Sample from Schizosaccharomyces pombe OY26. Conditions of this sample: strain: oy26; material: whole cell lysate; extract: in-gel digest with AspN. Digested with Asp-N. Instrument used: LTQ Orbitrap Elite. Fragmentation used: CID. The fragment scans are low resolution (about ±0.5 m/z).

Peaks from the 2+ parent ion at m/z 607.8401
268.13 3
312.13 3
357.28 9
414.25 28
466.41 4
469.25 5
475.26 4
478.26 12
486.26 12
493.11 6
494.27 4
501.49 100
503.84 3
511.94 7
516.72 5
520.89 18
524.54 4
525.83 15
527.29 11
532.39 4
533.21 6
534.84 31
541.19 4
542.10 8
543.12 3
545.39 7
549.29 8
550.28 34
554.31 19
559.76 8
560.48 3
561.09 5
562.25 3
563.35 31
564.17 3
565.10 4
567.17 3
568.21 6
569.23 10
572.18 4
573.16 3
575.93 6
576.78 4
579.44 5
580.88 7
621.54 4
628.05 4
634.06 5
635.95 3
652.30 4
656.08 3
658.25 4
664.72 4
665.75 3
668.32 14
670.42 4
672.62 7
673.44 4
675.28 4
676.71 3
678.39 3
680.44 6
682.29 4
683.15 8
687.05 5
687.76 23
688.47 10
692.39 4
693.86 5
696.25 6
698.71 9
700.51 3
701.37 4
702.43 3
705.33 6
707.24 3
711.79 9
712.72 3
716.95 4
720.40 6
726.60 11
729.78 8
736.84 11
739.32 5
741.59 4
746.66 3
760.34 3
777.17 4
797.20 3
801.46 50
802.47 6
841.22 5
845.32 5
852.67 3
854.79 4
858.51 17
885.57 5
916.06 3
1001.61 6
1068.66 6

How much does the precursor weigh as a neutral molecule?
1213.666 Da, calculated as (m/z − 1.00728) × 2.

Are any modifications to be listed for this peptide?
The answer is no.

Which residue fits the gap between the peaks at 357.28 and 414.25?
The observed gap, 56.97, agrees with the residue mass of glycine (G), 57.02.

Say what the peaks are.
- 357.28: y4
- 414.25: y5 +G
- 527.29: y6 +L
- 885.57: y9 +RTT
- 550.28: y11 2+ +TI
- 486.26: b4
- 688.47: b6 +TT
- 801.46: b7 +L
- 858.51: b8 +G
- 478.26: b9 2+ +P
- 1068.66: b10 +L
- 534.84: b10 2+
- 563.35: b11 2+ +G
- 312.13: b3-H2O
- 469.25: b4-NH3
- 569.23: b5-H2O
- 670.42: b6-H2O
- 802.47: b7 M+1

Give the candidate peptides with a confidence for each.
DTIRTTLGPLGA
Conf.: 99%
Other possibilities: -